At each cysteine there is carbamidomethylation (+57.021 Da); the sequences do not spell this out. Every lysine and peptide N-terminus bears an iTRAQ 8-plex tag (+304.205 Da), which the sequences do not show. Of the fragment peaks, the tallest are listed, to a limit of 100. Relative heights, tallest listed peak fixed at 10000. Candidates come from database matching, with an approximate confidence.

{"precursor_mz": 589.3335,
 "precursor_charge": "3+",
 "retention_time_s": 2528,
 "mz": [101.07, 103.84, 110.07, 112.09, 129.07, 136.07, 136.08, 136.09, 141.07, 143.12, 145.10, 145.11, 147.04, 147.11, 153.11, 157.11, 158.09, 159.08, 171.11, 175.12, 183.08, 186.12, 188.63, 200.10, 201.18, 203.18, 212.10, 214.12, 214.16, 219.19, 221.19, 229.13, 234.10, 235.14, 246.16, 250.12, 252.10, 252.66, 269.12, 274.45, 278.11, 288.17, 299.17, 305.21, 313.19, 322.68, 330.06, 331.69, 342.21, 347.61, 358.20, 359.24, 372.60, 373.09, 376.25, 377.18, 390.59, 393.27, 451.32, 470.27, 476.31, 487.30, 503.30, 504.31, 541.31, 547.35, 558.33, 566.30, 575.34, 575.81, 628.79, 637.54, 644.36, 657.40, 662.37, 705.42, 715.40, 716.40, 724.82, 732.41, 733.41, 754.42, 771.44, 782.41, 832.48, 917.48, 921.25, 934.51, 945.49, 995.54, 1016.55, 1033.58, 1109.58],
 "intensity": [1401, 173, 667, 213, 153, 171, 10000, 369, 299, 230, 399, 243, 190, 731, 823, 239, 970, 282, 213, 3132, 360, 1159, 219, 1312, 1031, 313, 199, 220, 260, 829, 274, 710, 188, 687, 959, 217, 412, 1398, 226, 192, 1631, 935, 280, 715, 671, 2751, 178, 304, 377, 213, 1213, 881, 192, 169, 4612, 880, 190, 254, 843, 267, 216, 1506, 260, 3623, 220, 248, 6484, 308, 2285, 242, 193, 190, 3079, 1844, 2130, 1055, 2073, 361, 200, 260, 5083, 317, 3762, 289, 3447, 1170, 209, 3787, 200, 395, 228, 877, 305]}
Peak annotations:
y1 +R	175.12
y2 +A	246.16
y3 +L	359.24
y4 +Q	487.30
y5 +A	558.33
y6 +V	657.40
y7 +N	771.44
y8 +Y	934.51
y9 +V	1033.58
b1 +A	376.25
b2 +Q	504.31
b3 +A	575.34
b4 +S	662.37
b5 +A	733.41
b6 +V	832.48
b7 +Y	995.54
b8 +N	1109.58
y1-H2O	157.11
y1-NH3	158.09
y2-NH3	229.13
y3-NH3	342.21
y4-NH3	470.27
y5-NH3	541.31
y7-NH3	754.42
y8-NH3	917.48
y9-NH3	1016.55
b4-H2O	644.36
b5-H2O	715.40
a2	476.31
a3	547.35
a5	705.42
AS-H2O internal	141.07
AV-CO internal	143.12
AS internal	159.08
AV internal	171.11
NV-CO internal	186.12
QA internal	200.10
NV internal	214.12
YN-CO internal	250.12
YN internal	278.11
VAQ internal	299.17
AQL internal	313.19
VYN internal	377.18
Imm-Q	101.07
Imm-R-NH3	112.09
Imm-Y	136.08
intact tag	305.21
Peptide call: AQASAVYNVAQLAR
Match confidence: 99%
Other contenders: -
Chemical formula: C70[13C]7H128N23[15N]O23; Mass error: -0.2 ppm; Intensity explained: 79%; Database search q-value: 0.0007; Protein: CBS domain-containing protein (PCOR1329_LOCUS65807, A0ABN9WBI3); Position in protein: 161-174; Order not shown by the fragments: none

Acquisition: The sample derives from Prorocentrum donghaiense. The sample: material: cells; medium: K medium in filtered seawater (30 psu); itraq mix: 19, 22, 25 and 28 °C, two biological replicates each. Peptides were generated by digestion with trypsin. Data were collected with HCD fragmentation on Q Exactive.